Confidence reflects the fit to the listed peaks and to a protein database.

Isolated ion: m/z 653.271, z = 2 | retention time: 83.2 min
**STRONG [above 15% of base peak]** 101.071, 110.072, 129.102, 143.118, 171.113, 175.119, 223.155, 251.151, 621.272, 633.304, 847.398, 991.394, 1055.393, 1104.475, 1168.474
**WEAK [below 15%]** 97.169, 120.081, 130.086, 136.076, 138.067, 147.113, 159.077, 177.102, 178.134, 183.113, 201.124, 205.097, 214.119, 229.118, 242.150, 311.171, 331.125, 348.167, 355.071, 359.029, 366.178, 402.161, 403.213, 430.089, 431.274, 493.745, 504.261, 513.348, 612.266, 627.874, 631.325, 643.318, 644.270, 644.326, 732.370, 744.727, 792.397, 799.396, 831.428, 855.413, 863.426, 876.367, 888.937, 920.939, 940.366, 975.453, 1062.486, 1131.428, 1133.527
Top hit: HIDC(nem)GM(ox)GFER [0.90]
Modified residues: N-ethylmaleimide on C4 and oxidation on M6 | Intensity explained: 57% | Neutral mass: 1304.527 Da | Order taken from the database: C4-E9
Peak identities: 110.07 Imm-H; 120.08 Imm-F; 175.12 y1; 223.16 a2; 251.15 b2; 348.17 b3-H2O; 366.18 b3; 621.27 precursor-CH4SO(2+); 644.27 precursor-H2O(2+); 876.37 y7-CH4SO; 940.37 y7; 991.39 y8-CH4SO; 1055.39 y8; 1104.48 y9-CH4SO; 1131.43 b9; 1168.47 y9

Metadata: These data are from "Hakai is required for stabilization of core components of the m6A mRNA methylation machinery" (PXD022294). In terms of species, the sample is from Drosophila melanogaster. The sample: strain: S2R+; material: cells; genotype: control knockdown (lacZ dsRNA). The protease here was trypsin. The spectra come from Q Exactive Plus, and fragmentation was by HCD.